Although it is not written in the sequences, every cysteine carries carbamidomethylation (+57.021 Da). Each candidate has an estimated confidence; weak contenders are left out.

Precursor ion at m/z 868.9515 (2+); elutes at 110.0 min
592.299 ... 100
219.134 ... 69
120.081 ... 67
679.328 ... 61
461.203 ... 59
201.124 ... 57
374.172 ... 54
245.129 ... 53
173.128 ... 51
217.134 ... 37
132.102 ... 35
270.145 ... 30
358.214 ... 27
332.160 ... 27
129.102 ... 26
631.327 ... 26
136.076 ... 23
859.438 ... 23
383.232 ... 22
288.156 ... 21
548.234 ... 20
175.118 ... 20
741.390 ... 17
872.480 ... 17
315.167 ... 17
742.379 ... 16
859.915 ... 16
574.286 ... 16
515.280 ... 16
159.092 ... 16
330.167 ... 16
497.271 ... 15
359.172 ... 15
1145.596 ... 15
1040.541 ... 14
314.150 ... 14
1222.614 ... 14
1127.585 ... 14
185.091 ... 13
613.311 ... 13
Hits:
- SLSLNPFLWSPFESL (confidence 99%)
Mods: none
Monoisotopic mass: 1735.8821 Da
Matched intensity: 87%
Source protein: Cell division cycle protein 27 homolog (CDC27, P30260)
Residues: 141-155
Taxon: Homo sapiens
Peptide ends: one end was not made by the enzyme
Residues the ladder does not order: S1-L2, L4-N5, P6-L8, P11-E13
Peak labels: 120.081 immonium F, 132.102 y1, 159.092 immonium W, 173.128 a2, 185.091 internal-SP, 201.124 b2, 217.134 internal-PF-CO, 219.134 y2, 245.129 internal-PF, 270.145 b3-H2O, 288.156 b3, 314.150 internal-SPF-H2O, 315.167 internal-SLN, 330.167 y3-H2O, 332.160 internal-SPF, 358.214 internal-PFL, 359.172 internal-NPF, 374.172 internal-PFE, 383.232 b4-H2O, 461.203 internal-SPFE, 497.271 b5-H2O, 515.280 b5, 574.286 y5-H2O, 592.299 y5, 631.327 internal-PFLWS, 679.328 y6, 741.390 b7-H2O, 742.379 b7-NH3, 872.480 b8, 1127.585 b10-H2O, 1145.596 b10, 1222.614 y10

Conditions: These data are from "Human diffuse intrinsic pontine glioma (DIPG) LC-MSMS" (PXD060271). Biological source: Homo sapiens. Sample details: material: cells; extract: anti-Flag immunoprecipitation. The protease here was trypsin. Peptides were fragmented with HCD and the spectra were recorded on Q Exactive HF.